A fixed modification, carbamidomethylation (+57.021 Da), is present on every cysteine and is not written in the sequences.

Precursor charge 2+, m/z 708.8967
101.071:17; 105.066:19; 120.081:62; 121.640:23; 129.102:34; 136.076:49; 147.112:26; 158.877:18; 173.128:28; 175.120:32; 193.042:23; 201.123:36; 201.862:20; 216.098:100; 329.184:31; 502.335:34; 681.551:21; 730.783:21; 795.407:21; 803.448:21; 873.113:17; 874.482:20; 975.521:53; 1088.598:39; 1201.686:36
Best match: SQLLTAWDTLIR
How sure: high
Close rivals: none in contention
Mods: none | Monoisotopic mass: 1415.7773 Da | Precursor error: +1.1 ppm | Backbone bonds with an ion: 7 of 11 | Source protein: Aldehyde dehydrogenase domain-containing protein (ASPBRDRAFT_33549, A0A1L9U9A8) | Location: 80-91 | Organism: Aspergillus brasiliensis | Neutral mass: 1415.779 Da | Residues the ladder does not order: S1-Q2, W7-D8, T9-I11
Fragment annotation: [(216.098, "b2"), (975.521, "y8"), (1088.598, "y9"), (1201.686, "y10"), (502.335, "y4"), (175.120, "y1"), (329.184, "b3"), (803.448, "y6"), (874.482, "y7"), (101.071, "immonium Q")]

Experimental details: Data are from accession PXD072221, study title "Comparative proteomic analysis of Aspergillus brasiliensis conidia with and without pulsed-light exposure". Sample species: Aspergillus brasiliensis CBS 101740. Conditions of this sample: strain: CBS 101740; material: conidia; treatment: pulsed light; dose: 1.24 J/cm2. Protease: trypsin. The peptides were measured on Q Exactive HF.